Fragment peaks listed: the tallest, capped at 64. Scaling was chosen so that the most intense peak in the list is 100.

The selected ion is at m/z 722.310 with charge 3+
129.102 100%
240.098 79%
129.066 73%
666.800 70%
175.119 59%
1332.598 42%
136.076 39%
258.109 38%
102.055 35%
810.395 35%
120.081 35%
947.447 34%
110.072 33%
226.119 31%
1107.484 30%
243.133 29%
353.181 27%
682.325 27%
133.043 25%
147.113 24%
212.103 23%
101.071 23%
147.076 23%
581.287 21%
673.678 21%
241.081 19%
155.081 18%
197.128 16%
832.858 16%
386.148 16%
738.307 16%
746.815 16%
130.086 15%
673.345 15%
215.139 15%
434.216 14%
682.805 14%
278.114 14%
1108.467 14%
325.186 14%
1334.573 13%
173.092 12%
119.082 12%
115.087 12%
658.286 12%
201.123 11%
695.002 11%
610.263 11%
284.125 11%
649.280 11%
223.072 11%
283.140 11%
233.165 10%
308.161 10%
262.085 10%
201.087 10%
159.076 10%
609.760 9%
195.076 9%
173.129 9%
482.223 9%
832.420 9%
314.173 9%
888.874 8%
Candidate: EQLEATC(cam)PQC(cam)HQTFC(cam)VR as its M+1 isotope (0.90)
Cleavages seen: 10 of 16
Species: Homo sapiens
Measured neutral mass: 2163.908 Da (M+1 peak)
Residues the ladder does not order: E1-Q2, L3-E4, A5-T6, P8-Q9, Q12-T13, C15-V16
Peak identities:
- 101.071: Q immonium
- 102.055: a1
- 110.072: H immonium
- 120.081: F immonium
- 133.043: C(cam) immonium
- 155.081: int. AT-H2O
- 173.092: int. AT
- 175.119: y1
- 201.087: int. EA
- 215.139: int. LE-CO
- 226.119: int. PQ
- 240.098: b2-H2O
- 241.081: b2-NH3
- 243.133: int. LE
- 258.109: b2
- 262.085: int. TC(cam)
- 314.173: int. LEA
- 353.181: b3-H2O
- 386.148: int. C(cam)PQ
- 434.216: y3
- 482.223: b4-H2O
- 581.287: y4
- 609.760: y9-NH3++
- 610.263: y9-NH3++ M+1
- 658.286: y10-NH3++
- 666.800: y10++
- 738.307: y11-NH3++
- 746.815: y11++
- 810.395: y6
- 832.858: y13++
- 888.874: y14-NH3++
- 947.447: y7
- 1107.484: y8
- 1332.598: y10

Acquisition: Derived from Homo sapiens. Recorded for this sample: material: peripheral blood mononuclear cells; treatment: inflammatory stimulation plus dexamethasone; extract: cytoplasmic proteins. Digestion enzyme: trypsin. These are HCD spectra.